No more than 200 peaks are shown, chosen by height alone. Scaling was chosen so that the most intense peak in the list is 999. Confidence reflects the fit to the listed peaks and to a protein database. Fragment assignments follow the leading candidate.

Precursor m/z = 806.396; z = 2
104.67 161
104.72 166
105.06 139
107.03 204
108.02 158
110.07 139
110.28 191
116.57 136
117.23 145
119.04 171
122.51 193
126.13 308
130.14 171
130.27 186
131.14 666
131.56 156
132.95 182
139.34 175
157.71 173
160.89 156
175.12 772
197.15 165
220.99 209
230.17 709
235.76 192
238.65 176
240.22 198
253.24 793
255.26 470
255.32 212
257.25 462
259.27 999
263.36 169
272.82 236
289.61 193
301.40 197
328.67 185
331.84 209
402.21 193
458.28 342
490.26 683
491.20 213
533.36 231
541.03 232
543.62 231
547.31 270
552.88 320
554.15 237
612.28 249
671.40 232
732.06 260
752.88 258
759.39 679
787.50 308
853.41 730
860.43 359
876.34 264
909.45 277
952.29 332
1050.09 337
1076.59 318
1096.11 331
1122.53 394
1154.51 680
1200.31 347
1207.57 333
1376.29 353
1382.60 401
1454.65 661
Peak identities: 175.12 [y(1)]; 490.26 [y(4)]; 853.41 [y(7)]; 1154.51 [y(9)]; 458.28 [b(2)]; 759.39 [b(4)]; 860.43 [b(5)]; 1122.53 [b(7)]; 230.17 [whole tag]; 126.13 [tag reporter]; 130.14 [tag reporter]; 131.14 [tag reporter]
Candidates, best first:
1) [+229.1629]-IDWDTFDSIDR (prob. 99%)
Chemical formula: C69[13C]4H107N16[15N]O24
Calculated monoisotopic mass: 1610.7779 Da
Bond coverage: 5 of 10
Protein: Uncharacterized protein (MGAL_10B052719, A0A8B6DFE7)
Taxon: Mytilus galloprovincialis

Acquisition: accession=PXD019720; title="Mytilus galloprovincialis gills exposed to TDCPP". This one is from Mytilus galloprovincialis. Sample conditions: run type: fraction series; material: gills; mixed conditions: control, solvent control (acetone) and TDCPP 10 µg/L at 7 and 28 days; extract: high pH reversed-phase peptide fraction; fraction: fraction 3. Proteolytic enzyme: trypsin. Instrument used: LTQ Orbitrap Elite.